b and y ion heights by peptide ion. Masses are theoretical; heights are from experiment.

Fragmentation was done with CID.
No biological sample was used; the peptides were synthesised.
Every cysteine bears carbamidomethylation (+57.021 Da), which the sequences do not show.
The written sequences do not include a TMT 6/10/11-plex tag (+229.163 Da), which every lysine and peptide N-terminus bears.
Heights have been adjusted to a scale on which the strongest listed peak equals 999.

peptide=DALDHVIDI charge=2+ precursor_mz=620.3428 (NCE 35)
247.129   10 y2
345.197   10 b1
360.213   20 y3
391.206   559 b5++
440.740   939 b6++
497.282   609 b7++
529.318   20 b3
554.795   999 b8++
596.340   20 y5
644.345   100 b4
781.404   90 b5
880.473   110 b6

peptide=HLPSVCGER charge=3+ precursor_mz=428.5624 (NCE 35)
175.119   50 y1
184.118   10 b1++
240.660   30 b2++
261.110   50 y4++
289.187   40 b3++
304.162   80 y2
310.645   30 y5++
332.703   140 b4++
361.183   90 y3
367.229   210 b1
382.237   90 b5++
402.687   999 y7++
459.229   80 y8++
462.252   40 b6++
480.313   579 b2
490.763   150 b7++
521.214   280 y4
555.284   20 b8++
620.282   70 y5
664.398   30 b4
707.314   90 y6
763.466   20 b5
804.367   70 y7

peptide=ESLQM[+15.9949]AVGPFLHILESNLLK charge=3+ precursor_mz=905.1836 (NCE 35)
359.213   33 b1
376.276   400 y1
489.360   400 y2
559.329   33 b3
602.444   166 y3
648.398   200 y9++
687.387   100 b4
704.940   67 y10++
716.487   266 y4
778.411   866 b12++
803.519   899 y5
827.000   166 y12++
834.953   766 b13++
855.511   233 y13++
891.495   300 b14++
932.561   500 y6
940.564   166 y15++
956.016   300 b15++
999.532   200 b16++
1004.528   433 b7
1045.646   999 y7
1056.553   366 b17++
1061.550   233 b8
1113.095   699 b18++
1158.729   433 y8
1169.638   633 b19++
1295.788   266 y9
1305.671   67 b10
1408.873   33 y10
1418.755   200 b11
1555.941   33 y11
1710.015   33 y13

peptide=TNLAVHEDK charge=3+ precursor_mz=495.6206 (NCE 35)
376.276   490 y1
379.206   689 y4++
428.740   140 y5++
433.258   500 b6++
445.261   30 b2
464.258   60 y6++
491.303   150 y2
555.293   150 b8++
558.345   130 b3
577.822   10 y8++
620.345   789 y3
629.382   410 b4
728.450   999 b5
757.404   190 y4
856.473   30 y5

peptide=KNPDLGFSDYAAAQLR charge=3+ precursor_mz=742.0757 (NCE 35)
288.203   10 y2
294.218   20 b1++
351.239   110 b2++
399.766   60 b3++
416.262   20 y3
457.279   999 b4++
487.299   60 y4
513.821   190 b5++
542.332   210 b6++
558.336   90 y5
571.285   10 y10++
587.428   40 b1
599.796   20 y11++
615.866   120 b7++
629.373   120 y6
656.338   20 y12++
659.382   90 b8++
701.471   70 b2
713.852   20 y13++
716.895   420 b9++
762.378   20 y14++
792.436   300 y7
798.524   170 b3
819.400   20 y15++
833.946   120 b11++
869.464   160 b12++
904.983   90 b13++
907.463   100 y8
913.551   60 b4
969.012   120 b14++
994.495   150 y9
1025.554   80 b15++
1026.635   80 b5
1083.656   30 b6
1141.564   60 y10
1198.585   120 y11
1311.669   220 y12
1426.696   10 y13
1523.749   20 y14

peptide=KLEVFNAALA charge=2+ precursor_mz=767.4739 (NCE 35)
538.349   40 b5++
587.428   10 b1
595.371   240 b6++
630.889   390 b7++
666.408   999 b8++
700.512   10 b2
722.950   669 b9++
829.555   20 b3
928.623   30 b4
1075.692   20 b5
1189.734   10 b6
1331.809   10 b8

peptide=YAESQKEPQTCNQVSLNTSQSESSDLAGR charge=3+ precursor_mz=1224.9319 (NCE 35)
393.234   30 b1
416.262   120 y4
417.701   30 y8++
461.217   10 y9++
464.271   10 b2
531.289   40 y5
583.335   20 b6++
593.313   160 b3
618.321   50 y6
619.286   10 y12++
647.856   200 b7++
696.382   20 b8++
705.353   220 y7
760.411   180 b9++
776.366   20 y15++
808.404   30 b5
810.935   100 b10++
825.900   60 y16++
834.395   80 y8
921.427   230 y9
946.951   20 y18++
947.972   380 b12++
1012.001   809 b13++
1049.486   150 y10
1061.536   919 b14++
1077.490   50 y20++
1105.052   230 b15++
1136.518   400 y11
1141.519   30 y21++
1161.594   180 b16++
1165.662   160 b6
1190.046   360 y22++
1237.566   210 y12
1254.567   20 y23++
1269.139   70 b18++
1294.704   689 b7
1312.655   50 b19++
1351.608   639 y13
1376.684   110 b20++
1420.200   70 b21++
1433.196   50 y24++
1464.693   140 y14
1484.722   80 b22++
1497.225   20 y25++
1519.816   130 b9
1528.238   20 b23++
1540.741   170 y26++
1551.724   999 y15
1571.754   30 b24++
1605.263   10 y27++
1620.863   190 b10
1629.267   519 b25++
1640.781   190 y28++
1650.793   270 y16
1721.328   30 b27++
1749.838   100 b28++
1778.852   50 y17
1780.894   50 b11
1892.894   20 y18
1894.937   60 b12

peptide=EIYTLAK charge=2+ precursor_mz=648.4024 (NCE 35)
331.226   240 y4++
359.213   729 b1
376.276   330 y1
447.313   519 y2
472.297   559 b2
560.397   370 y3
635.360   360 b3
661.445   490 y4
736.408   350 b4
824.508   999 y5
849.492   330 b5
920.529   330 b6
937.592   599 y6

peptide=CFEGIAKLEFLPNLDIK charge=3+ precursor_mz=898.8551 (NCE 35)
359.239   20 y4++
376.276   150 y1
390.201   40 b1
464.787   30 y6++
489.360   380 y2
537.269   20 b2
604.387   90 y3
632.860   200 b7++
666.312   90 b3
689.402   160 b8++
717.471   50 y4
723.333   50 b4
753.923   400 b9++
827.457   460 b10++
831.514   50 y5
836.417   50 b5
883.999   999 b11++
907.455   30 b6
928.567   699 y6
930.074   270 y12++
932.526   20 b12++
986.616   20 y13++
989.547   100 b13++
1015.127   150 y14++
1041.651   90 y7
1046.089   90 b14++
1079.648   60 y15++
1103.603   569 b15++
1153.182   90 y16++
1160.145   40 b16++
1188.719   110 y8
1264.712   10 b7
1317.762   60 y9
1377.797   20 b8
1430.846   30 y10
1506.839   10 b9
1653.907   20 b10
1766.992   50 b11

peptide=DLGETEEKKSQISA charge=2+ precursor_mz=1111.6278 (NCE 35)
345.197   60 b1
458.281   30 b2
515.303   20 b3
610.392   20 y7++
644.345   80 b4
674.914   30 y8++
739.435   20 y9++
745.393   40 b5
789.959   110 y10++
854.480   30 y11++
859.501   210 b9++
862.520   90 y6
874.436   110 b6
882.991   50 y12++
903.017   80 b10++
939.533   999 y13++
967.046   480 b11++
1003.478   130 b7
1023.588   589 b12++
1067.104   160 b13++
1219.777   150 y7
1348.820   100 y8
1360.736   60 b8
1477.863   50 y9
1578.910   70 y10
1707.953   10 y11
1764.974   40 y12
1878.058   60 y13

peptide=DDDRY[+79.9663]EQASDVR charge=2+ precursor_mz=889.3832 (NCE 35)
274.187   719 y2
345.197   270 b1
389.214   20 y3
460.224   410 b2
476.246   30 y4
547.283   30 y5
575.251   440 b3
602.261   40 y9++
659.775   100 y10++
675.342   160 y6
695.280   10 b9++
717.288   200 y11++
731.352   40 b4
752.793   40 b10++
802.327   90 b11++
804.385   30 y7
974.382   20 b5
1047.414   50 y8
1103.424   100 b6
1203.515   310 y9
1231.483   30 b7
1302.520   50 b8
1318.542   360 y10
1389.552   110 b9
1433.569   240 y11
1504.579   999 b10
1603.647   60 b11

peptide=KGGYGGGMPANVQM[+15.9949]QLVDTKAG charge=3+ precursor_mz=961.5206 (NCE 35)
432.771   28 b4++
461.282   28 b5++
489.792   55 b6++
504.334   139 y3
518.303   194 b7++
530.814   83 y8++
583.823   250 b8++
587.428   194 b1
604.331   83 y9++
605.382   444 y4
632.350   55 b9++
644.450   527 b2
667.868   166 b10++
668.361   139 y10++
701.471   139 b3
720.409   583 y5
724.890   833 b11++
774.424   999 b12++
810.435   83 y13++
819.477   721 y6
838.453   749 b13++
858.961   472 y14++
864.534   111 b4
911.971   361 b14++
921.556   194 b5
924.481   555 y15++
932.561   472 y7
976.000   389 b15++
978.577   111 b6
981.503   28 y17++
1010.014   55 y18++
1032.542   527 b16++
1035.599   222 b7
1060.620   222 y8
1082.076   472 b17++
1139.590   416 b18++
1148.567   28 y21++
1166.639   777 b8
1190.114   55 b19++
1207.655   222 y9
1334.729   139 b10
1335.714   305 y10
1434.782   55 y11
1448.772   83 b11
1547.840   139 b12
1548.825   139 y12
1675.899   83 b13
1716.915   28 y14

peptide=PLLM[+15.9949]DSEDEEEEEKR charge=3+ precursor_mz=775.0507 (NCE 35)
266.692   166 y2++
395.735   166 y4++
460.256   166 y5++
524.777   333 y6++
589.299   999 y7++
646.812   333 y8++
815.453   333 b5
1146.555   166 b8

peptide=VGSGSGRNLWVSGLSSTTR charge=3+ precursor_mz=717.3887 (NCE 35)
276.167   27 y2
329.239   162 b1
377.214   40 y3
386.260   54 b2
415.738   203 b7++
464.246   122 y4
472.759   122 b8++
473.292   135 b3
529.301   122 b9++
530.314   95 b4
547.285   13 y10++
551.278   122 y5
603.828   27 y11++
617.346   122 b5
622.341   419 b10++
660.849   40 y12++
664.362   122 y6
671.875   364 b11++
674.367   135 b6
721.384   108 y7
738.900   27 y13++
743.902   378 b13++
767.410   40 y14++
800.444   324 b14++
808.416   607 y8
810.926   67 y15++
830.468   95 b7
839.437   135 y16++
843.960   283 b15++
882.953   54 y17++
887.476   162 b16++
907.484   432 y9
911.464   999 y18++
938.000   67 b17++
944.511   40 b8
988.524   364 b18++
1057.595   40 b9
1093.564   189 y10
1206.648   81 y11
1243.674   27 b10
1320.691   95 y12
1342.743   13 b11